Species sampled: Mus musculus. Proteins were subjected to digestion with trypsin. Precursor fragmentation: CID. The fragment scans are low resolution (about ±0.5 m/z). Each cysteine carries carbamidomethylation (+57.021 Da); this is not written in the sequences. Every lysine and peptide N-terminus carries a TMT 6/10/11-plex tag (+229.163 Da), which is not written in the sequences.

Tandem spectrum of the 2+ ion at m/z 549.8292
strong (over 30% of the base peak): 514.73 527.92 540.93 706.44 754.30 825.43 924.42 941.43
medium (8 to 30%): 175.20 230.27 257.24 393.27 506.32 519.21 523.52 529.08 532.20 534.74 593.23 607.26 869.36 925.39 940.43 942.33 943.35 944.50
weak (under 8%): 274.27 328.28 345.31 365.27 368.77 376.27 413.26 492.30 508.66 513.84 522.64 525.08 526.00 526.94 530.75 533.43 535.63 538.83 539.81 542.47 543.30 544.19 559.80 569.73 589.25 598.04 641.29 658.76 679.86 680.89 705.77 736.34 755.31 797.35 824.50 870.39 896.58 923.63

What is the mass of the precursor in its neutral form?
Using (m/z − 1.00728) × 2, the mass is 1097.644 Da.

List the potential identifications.
1. YLTFAVR (99%)

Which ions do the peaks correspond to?
175.20 y1; 274.27 y2; 345.31 y3; 492.30 y4; 593.23 y5; 706.44 y6; 393.27 b1; 506.32 b2; 607.26 b3; 754.30 b4; 825.43 b5; 924.42 b6; 257.24 y2-NH3; 589.25 b3-H2O; 736.34 b4-H2O; 365.27 a1; 540.93 precursor-H2O^2; 755.31 b4 13C; 925.39 b6 13C

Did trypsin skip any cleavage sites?
There are none.

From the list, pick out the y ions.
y1, y2, y3, y4, y5 and y6.

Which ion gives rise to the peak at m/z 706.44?
At m/z 706.44: y6, corresponding to the last 6 residues (LTFAVR), charge 1+.